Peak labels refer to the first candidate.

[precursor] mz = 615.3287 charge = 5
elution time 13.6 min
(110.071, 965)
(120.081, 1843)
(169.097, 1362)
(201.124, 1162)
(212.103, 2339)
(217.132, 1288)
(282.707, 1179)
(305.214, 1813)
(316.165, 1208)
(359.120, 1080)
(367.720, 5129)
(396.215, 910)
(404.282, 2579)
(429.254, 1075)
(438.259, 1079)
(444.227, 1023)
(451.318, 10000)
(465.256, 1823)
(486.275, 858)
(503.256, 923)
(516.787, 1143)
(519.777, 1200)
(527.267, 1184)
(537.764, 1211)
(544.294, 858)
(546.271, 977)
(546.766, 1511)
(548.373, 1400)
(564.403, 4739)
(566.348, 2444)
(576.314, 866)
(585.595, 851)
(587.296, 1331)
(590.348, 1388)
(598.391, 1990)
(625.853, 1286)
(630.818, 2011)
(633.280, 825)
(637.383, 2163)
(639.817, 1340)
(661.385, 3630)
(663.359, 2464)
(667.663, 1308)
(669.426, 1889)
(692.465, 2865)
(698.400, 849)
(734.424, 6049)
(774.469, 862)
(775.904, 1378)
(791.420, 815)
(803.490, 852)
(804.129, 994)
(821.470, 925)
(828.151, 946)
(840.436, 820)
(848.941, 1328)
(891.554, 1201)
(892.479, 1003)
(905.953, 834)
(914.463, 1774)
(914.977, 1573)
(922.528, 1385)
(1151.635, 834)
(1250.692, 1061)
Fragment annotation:
ion	m/z
y1 +K[+304.2071]	451.318
y2 +L	564.403
y2^2	282.707
y4 +GA	692.465
y6 +AQ	891.554
b1 +[+304.2071]-V	404.282
b4 +SN[+0.9840]G	663.359
b6 +AG	791.420
b7 +T	892.479
y5-NH3	803.490
int PFA	316.165
int DEN	359.120
int PFAQ	444.227
immonium F	120.081
intact tag	305.214
Potential peptides:
  [+304.2071]-VSN[+0.9840]GAGTMSVSLVADENPFAQGALK[+304.2071], fairly confident
Calculated monoisotopic mass: 3071.6094 Da; Share of listed intensity explained: 32%; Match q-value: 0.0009; Protein: Gelsolin (GSN, P06396); Protein positions: 303-327; Taxon: Homo sapiens; Neutral mass: 3071.607 Da; Residues the ladder does not order: S2-G4, A5-G6, M8-F19, A20-Q21, G22-A23

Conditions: Material from Homo sapiens was analysed. The protease used was trypsin. Fragment spectra were generated by HCD and measured on Orbitrap Astral.